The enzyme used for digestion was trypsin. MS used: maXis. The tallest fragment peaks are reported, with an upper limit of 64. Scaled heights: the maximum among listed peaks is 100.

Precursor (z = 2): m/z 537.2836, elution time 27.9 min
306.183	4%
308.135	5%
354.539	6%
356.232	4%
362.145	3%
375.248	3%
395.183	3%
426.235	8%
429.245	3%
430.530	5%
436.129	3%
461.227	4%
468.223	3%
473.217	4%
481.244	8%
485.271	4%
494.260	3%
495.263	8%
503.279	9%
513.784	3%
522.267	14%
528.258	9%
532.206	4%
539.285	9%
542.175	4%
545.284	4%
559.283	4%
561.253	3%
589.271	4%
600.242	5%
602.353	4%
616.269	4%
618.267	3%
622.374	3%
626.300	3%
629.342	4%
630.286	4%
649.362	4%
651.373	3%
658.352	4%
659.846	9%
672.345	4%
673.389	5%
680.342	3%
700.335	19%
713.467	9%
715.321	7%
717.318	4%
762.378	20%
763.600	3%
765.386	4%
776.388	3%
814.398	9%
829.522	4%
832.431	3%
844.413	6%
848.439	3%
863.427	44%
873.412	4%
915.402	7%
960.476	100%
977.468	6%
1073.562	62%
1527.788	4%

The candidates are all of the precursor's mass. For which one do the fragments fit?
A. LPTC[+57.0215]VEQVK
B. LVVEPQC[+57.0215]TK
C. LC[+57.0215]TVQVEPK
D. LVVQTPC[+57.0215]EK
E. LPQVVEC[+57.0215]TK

A
Matches among the b and y ions: 6 for A, 1 for B, 1 for C, 1 for D and 2 for E.

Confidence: 90%
Assigned peaks: y(4)-H2O at 485.271; y(4) at 503.279; y(5) at 602.353; b(6) at 700.335; y(6) at 762.378; y(7) at 863.427; y(8) at 960.476; prec at 1073.562